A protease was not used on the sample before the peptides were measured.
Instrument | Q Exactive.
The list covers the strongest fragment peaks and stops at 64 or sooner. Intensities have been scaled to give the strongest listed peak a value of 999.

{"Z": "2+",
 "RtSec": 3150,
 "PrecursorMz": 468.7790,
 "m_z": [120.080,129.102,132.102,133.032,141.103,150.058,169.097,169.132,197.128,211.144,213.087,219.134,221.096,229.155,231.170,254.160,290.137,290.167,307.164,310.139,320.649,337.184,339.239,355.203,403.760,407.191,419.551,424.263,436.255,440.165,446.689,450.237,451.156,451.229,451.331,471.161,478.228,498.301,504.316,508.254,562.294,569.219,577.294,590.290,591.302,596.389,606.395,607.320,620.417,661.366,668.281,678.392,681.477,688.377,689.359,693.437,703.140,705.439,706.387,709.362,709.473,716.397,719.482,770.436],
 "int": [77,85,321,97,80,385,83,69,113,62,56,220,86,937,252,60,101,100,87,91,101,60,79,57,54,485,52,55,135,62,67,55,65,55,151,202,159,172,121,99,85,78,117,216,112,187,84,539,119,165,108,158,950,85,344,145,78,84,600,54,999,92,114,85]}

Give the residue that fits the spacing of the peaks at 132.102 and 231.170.
With a residue mass of 99.068, valine (V) matches the gap of 99.068.

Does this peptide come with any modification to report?
Yes, modified as follows: cyclisation to pyroglutamate on the N-terminus.

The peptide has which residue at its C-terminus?
It is leucine or isoleucine (L/I).

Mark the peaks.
{"b7": 706.387, "b6": 607.320, "b7-NH3": 689.359, "y1": 132.102, "y2": 231.170, "b6-NH3": 590.290, "a7": 678.392, "b5": 508.254, "b7-H2O": 688.377, "b3": 337.184, "b4": 451.229}

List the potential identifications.
[Gln->pyro-Glu]-QPKNGVVVL
How sure: 0.99

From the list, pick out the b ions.
b3, b4, b5, b6 and b7.

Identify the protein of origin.
PR domain zinc finger protein 2 (PRDM2, Q13029), residues 1378 to 1386.